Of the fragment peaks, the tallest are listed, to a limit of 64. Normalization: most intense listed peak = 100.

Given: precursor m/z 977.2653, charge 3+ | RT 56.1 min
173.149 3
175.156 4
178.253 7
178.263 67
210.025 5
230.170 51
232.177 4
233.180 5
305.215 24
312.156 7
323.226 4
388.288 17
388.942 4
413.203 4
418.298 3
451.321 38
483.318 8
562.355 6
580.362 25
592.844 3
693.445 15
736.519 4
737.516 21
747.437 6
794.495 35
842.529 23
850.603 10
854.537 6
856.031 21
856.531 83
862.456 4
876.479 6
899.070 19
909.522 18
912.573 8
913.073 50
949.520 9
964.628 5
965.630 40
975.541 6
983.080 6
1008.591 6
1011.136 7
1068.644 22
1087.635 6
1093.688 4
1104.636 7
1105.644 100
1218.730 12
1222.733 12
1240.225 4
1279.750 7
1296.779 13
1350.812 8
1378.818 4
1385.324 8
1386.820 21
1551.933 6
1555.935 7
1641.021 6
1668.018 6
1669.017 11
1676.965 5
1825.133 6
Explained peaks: 305.215 is intact tag | 312.156 is int. PVD | 413.203 is int. PVDT | 451.321 is y1 | 483.318 is b3^2 | 562.355 is y2-H2O | 580.362 is y2 | 693.445 is y3 | 737.516 is b1 | 747.437 is int. QEGK[+304.2071] | 794.495 is y4 | 850.603 is b2 | 854.537 is y10^2 | 856.531 is b7^2 | 909.522 is y5 | 913.073 is b8^2 | 965.630 is b3 | 983.080 is y12^2 | 1008.591 is y6 | 1011.136 is b10^2 | 1068.644 is b11^2 | 1087.635 is y7-H2O | 1093.688 is b4 | 1105.644 is y7 | 1218.730 is y8 | 1222.733 is b5 | 1240.225 is b14^2 | 1279.750 is b6 | 1825.133 is b8
Proposed sequence: [+304.2071]-K[+304.2071]IDQEGK[+304.2071]IPVDTLEK[+304.2071]
Posterior probability: 99%
Formula: C107[13C]28H229N23[15N]8O38; Calculated mass: 2928.7642 Da; Precursor mass error: +3.4 ppm; Intensity explained: 61%; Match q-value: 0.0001; Protein: Complex I assembly factor ACAD9, mitochondrial (Acad9, Q8JZN5); Protein positions: 90-104

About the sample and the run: Biological source: Mus musculus. The sample: material: heart. Proteins were proteolysed with trypsin. The instrument in this experiment was Orbitrap Fusion Lumos; ions were fragmented by HCD.